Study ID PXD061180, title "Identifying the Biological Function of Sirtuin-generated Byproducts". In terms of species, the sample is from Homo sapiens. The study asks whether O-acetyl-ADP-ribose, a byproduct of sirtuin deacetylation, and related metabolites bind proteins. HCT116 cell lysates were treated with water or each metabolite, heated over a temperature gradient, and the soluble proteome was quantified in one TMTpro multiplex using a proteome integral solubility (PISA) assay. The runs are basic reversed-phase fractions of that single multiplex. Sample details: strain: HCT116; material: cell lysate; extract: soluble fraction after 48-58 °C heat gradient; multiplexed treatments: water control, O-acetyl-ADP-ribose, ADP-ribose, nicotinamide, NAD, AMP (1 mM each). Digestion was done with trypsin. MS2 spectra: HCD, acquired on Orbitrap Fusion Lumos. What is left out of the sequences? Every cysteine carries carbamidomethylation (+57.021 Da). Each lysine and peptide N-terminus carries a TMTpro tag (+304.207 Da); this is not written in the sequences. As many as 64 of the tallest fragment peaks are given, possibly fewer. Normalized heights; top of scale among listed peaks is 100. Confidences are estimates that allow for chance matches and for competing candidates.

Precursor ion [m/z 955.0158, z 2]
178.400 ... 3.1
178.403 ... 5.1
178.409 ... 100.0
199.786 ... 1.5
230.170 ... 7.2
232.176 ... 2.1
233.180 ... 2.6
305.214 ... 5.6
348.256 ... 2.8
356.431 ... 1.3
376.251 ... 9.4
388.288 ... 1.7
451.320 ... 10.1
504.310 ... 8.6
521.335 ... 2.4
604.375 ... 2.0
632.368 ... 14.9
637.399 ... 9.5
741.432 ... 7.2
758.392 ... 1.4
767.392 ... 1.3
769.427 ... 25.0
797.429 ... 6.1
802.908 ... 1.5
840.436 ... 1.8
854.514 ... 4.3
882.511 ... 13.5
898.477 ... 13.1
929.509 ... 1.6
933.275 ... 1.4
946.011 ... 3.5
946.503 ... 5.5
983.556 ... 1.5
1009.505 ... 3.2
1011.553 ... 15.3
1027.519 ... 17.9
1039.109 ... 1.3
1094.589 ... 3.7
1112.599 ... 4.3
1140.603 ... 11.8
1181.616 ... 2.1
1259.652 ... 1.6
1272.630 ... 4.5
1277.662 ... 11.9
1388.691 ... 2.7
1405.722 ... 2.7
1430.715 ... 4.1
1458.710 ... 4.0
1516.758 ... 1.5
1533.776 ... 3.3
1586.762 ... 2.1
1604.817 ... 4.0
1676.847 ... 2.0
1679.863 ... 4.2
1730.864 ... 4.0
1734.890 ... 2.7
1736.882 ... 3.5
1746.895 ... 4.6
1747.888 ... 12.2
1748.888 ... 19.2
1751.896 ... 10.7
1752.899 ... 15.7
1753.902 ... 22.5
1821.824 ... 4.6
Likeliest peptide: AQQHIETCWK, probability 99%
Modifications: only the fixed ones
Calculated mass: 1908.0173 Da
Share of listed intensity explained: 49%
Bonds covered: 9 of 9
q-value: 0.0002
Protein: Formin-binding protein 1 (FNBP1, Q96RU3)
Location: 123-132
Residues the ladder does not order: none
Interpreted peaks: 451.320 is y1, 637.399 is y2, 797.429 is y3, 898.477 is y4, 1027.519 is y5, 1140.603 is y6, 1277.662 is y7, 1405.722 is y8, 1533.776 is y9, 767.392 is y9++, 376.251 is b1, 504.310 is b2, 632.368 is b3, 769.427 is b4, 882.511 is b5, 1011.553 is b6, 1112.599 is b7, 1272.630 is b8, 1458.710 is b9, 1009.505 is y5-H2O, 1259.652 is y7-H2O, 1388.691 is y8-NH3, 1516.758 is y9-NH3, 758.392 is y9-H2O++, 1094.589 is b7-H2O, 348.256 is a1, 604.375 is a3, 741.432 is a4, 854.514 is a5, 983.556 is a6, 1430.715 is a9, 946.011 is precursor-H2O++, 946.503 is precursor-NH3++, 305.214 is intact tag